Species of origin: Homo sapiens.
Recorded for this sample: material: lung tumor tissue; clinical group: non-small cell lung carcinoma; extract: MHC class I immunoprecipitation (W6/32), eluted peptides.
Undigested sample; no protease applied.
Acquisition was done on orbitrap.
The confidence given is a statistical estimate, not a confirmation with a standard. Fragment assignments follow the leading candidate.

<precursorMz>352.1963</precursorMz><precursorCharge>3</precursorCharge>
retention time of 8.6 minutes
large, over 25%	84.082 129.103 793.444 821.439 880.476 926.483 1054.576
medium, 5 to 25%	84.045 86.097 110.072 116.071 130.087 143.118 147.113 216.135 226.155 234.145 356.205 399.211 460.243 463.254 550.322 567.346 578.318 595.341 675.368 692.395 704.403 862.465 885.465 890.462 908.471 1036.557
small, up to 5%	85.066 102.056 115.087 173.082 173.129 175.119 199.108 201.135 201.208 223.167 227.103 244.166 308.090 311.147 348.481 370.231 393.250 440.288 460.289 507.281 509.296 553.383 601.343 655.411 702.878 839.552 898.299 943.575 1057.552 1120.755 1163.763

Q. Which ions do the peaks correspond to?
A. 84.045 (E-H2O immonium) | 84.082 (K-NH3 immonium) | 102.056 (E immonium) | 129.103 (y1-H2O) | 130.087 (y1-NH3) | 147.113 (y1) | 216.135 (y2-H2O) | 234.145 (y2) | 370.231 (b3) | 460.243 (y4) | 507.281 (b5-NH3) | 567.346 (a6) | 578.318 (b6-NH3) | 595.341 (b6) | 675.368 (b7-NH3) | 692.395 (b7) | 793.444 (a8) | 821.439 (b8) | 880.476 (a9) | 890.462 (b9-H2O) | 908.471 (b9) | 1054.576 (precursor)

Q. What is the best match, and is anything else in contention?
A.
  GRRPGAPESK - 99%

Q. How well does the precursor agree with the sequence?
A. We calculate m/z 352.1966, so the error is -0.8 ppm.